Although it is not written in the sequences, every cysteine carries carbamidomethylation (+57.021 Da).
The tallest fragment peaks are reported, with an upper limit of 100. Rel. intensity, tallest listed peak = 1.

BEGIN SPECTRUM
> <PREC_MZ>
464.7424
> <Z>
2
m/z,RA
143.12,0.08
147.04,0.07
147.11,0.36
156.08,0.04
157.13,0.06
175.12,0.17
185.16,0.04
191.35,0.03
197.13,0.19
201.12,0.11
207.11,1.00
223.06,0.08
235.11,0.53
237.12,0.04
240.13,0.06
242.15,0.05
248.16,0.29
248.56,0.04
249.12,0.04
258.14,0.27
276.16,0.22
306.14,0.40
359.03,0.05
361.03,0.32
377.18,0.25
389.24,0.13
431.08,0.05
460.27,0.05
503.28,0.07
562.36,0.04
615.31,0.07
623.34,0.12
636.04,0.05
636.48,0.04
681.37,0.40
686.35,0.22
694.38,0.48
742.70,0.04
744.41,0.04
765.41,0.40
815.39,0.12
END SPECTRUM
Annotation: {"147.11": "y1 +K", "276.16": "y2 +E", "389.24": "y3 +I", "460.27": "y4 +A", "623.34": "y5 +Y", "694.38": "y6 +A", "765.41": "y7 +A", "235.11": "b2 +YA", "306.14": "b3 +A", "258.14": "y2-H2O", "207.11": "a2", "377.18": "internal AAYA"}
ID: YAAYAIEK
Conf.: 0.99
PTMs: none; Calculated mass: 927.4702 Da; Mass error: +0.1 ppm; Explained intensity: 59%; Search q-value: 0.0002; Taxon: Caenorhabditis elegans; Neutral mass: 927.470 Da; Stretches of unproven order: none

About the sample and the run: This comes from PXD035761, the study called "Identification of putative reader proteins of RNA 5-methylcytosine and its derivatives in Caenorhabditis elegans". The sample was sourced from Caenorhabditis elegans. Experimental condition: material: whole worm lysate, RNA bait pulldown; time: gravid adult; medium: NGM plates with E. coli HB101. Digestion was done with trypsin. The data come from Q Exactive. Where isotope peaks gave a fragment's charge, it was converted to its singly charged m/z.